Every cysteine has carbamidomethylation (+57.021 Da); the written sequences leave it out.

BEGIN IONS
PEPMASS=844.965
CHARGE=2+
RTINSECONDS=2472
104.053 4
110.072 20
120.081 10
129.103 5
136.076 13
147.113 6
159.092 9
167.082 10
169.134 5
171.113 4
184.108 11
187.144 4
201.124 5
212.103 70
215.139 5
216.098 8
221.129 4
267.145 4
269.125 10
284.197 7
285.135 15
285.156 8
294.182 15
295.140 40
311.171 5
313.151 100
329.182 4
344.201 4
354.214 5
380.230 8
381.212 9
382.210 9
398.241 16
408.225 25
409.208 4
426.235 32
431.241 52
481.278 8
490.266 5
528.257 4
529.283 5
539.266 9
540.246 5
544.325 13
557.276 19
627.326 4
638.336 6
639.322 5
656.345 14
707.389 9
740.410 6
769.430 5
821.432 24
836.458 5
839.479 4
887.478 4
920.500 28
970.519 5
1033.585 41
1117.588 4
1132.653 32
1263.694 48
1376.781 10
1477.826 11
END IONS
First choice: PNTIMVLVNYIHFK
Probability: 99%
Mods: none | Theoretical neutral mass: 1687.9120 Da
Fragment annotation:
immonium M: 104.053
immonium H: 110.072
immonium F: 120.081
y1-H2O: 129.103
immonium Y: 136.076
y1: 147.113
a2: 184.108
int. TI-CO: 187.144
b2: 212.103
int. TI: 215.139
int. NT: 216.098
int. HF: 285.135
a3: 285.156
y2: 294.182
b3-H2O: 295.140
int. NTI-H2O: 311.171
b3: 313.151
int. NTI: 329.182
int. IMV: 344.201
a4: 398.241
b4-H2O: 408.225
b4-NH3: 409.208
b4: 426.235
y3: 431.241
int. LVNY: 490.266
int. NYIH: 528.257
a5: 529.283
b5-H2O: 539.266
b5-NH3: 540.246
y4: 544.325
b5: 557.276
b6-H2O: 638.336
b6-NH3: 639.322
b6: 656.345
y5: 707.389
b7: 769.430
y6: 821.432
parent-NH3(2+): 836.458
y7: 920.500
y8: 1033.585
y9: 1132.653
y10: 1263.694
y11: 1376.781
y12: 1477.826

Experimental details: Biological source: Homo sapiens. Conditions of this sample: material: blood plasma. Enzymatic digestion was performed using trypsin. Precursors were fragmented using HCD.